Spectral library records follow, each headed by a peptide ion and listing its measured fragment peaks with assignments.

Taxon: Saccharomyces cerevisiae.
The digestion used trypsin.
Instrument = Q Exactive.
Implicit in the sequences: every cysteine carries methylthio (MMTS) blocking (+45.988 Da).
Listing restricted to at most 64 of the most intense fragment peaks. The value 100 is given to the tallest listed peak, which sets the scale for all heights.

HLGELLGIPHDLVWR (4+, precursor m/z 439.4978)
129.102 7
143.117 29
166.061 30
175.118 11 y1
193.083 6
207.123 10 internal-PH-CO
223.154 33 a2
235.119 62 internal-PH
251.149 60 b2
268.976 13
290.159 8 b3-H2O
302.952 22
361.198 11 y2
409.219 7 a4
413.220 56 y6++
418.214 26
421.404 7
437.213 100 b4
461.747 77 y7++
522.301 39 a5
550.298 73 b5
573.348 35 y4
688.375 86 y5
825.433 27 y6
922.494 48 y7
923.486 13
931.981 8
Confidence: firm, 99%

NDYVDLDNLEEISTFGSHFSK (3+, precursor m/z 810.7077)
171.113 11
175.118 12
184.071 24
185.055 12
200.103 5
200.139 5 internal-NL-CO
201.123 20 internal-IS
202.082 31 a2
213.050 5 b2-NH3
215.139 10
228.133 15 internal-NL
229.118 21 internal-DL
230.077 100 b2
232.140 14
234.145 14 y2
235.144 16
251.102 6
259.092 6 internal-EE
284.196 5
334.102 14
343.161 18 internal-LDN
344.146 13 internal-DLD
348.121 9
375.130 5 b3-H2O
376.114 13 b3-NH3
378.166 14 internal-DYV
381.211 16 y3
393.140 91 b3
429.185 5 internal-FGSH
438.234 18
455.260 5
458.187 13 internal-DLDN
492.208 6 b4
518.271 18 y4
523.258 5
571.271 18
605.301 9 y5
662.322 40 y6
670.333 5
708.478 6
761.404 10
764.343 6
799.382 5
829.359 5
856.401 5
901.492 5
910.440 33 y8
911.430 13
961.443 5 y17-NH3++
969.950 11 y17++
997.470 94 y9
1053.456 47
1092.530 5
1110.559 42 y10
1166.534 20
1221.582 17 y11-H2O
1224.605 6
1239.597 47 y11
1280.591 15
1337.601 27
1368.638 54 y12
1481.723 13 y13
1507.715 6
1595.767 9 y14
Confidence: firm, 99%